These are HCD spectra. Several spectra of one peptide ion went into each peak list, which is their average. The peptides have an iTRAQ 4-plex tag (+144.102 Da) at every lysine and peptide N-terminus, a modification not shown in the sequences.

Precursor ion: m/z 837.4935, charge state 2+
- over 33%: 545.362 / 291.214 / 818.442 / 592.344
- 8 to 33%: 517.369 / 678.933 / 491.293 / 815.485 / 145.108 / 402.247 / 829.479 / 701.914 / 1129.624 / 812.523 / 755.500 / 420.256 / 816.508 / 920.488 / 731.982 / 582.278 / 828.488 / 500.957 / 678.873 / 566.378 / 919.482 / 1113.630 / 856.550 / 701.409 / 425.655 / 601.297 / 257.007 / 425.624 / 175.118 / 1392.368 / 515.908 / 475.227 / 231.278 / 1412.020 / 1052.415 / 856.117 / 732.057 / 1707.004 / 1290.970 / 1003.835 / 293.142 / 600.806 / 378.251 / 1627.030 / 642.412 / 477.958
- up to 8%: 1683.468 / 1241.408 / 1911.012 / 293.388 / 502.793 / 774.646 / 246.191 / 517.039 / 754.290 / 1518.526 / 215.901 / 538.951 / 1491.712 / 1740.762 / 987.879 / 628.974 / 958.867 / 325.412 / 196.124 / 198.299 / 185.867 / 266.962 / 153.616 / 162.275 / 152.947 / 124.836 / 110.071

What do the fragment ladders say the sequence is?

The precursor, m/z 837.4935 with charge state 2+, has neutral mass 1672.972 Da.

For the y series, read from the C-terminus and start from water plus a proton (19.018):
y1 291.214: +272.196 = K(+144.10)
y2 420.256: +129.042 = E
y3 491.293: +71.037 = A
y4 592.344: +101.051 = T
y6 818.442: +226.098 = a gap consistent with E + P
y7 919.482: +101.040 = T
y9 1129.624: +210.142 = a gap consistent with L/I + P
Taking the last y ion from MH+ leaves 544.36 = a gap consistent with K(+144.10) + Q, after taking off the terminal +144.10

b ladder from the N-terminus, baseline proton = 1.007:
b2 545.362: +544.355 = a gap consistent with K(+144.10) + Q, after taking off the terminal +144.10
b3 642.412: +97.050 = P
b4 755.500: +113.088 = L/I
b5 856.550: +101.050 = T

From these steps alone: <544.355>PLT<226.098>TAEK. L = Leu or Ile.

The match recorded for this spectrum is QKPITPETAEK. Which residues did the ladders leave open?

- (itraq4)-QK(itraq4): calculated 544.358, observed 544.355
- PE: calculated 226.095, observed 226.098
Its calculated mass is 1672.973 Da, and the precursor gives 1672.972.

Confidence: 0.99
Peak annotations: {"whole tag": 145.108, "y1": 291.214, "y2-H2O": 402.247, "y2": 420.256, "y3": 491.293, "a2": 517.369, "b2": 545.362, "y4": 592.344, "b3": 642.412, "y10²⁺": 701.409, "y10²⁺ isotope": 701.914, "b4": 755.500, "y6": 818.442, "prec-H2O²⁺": 828.488, "b5": 856.550, "y7": 919.482, "y7 isotope": 920.488, "y9": 1129.624}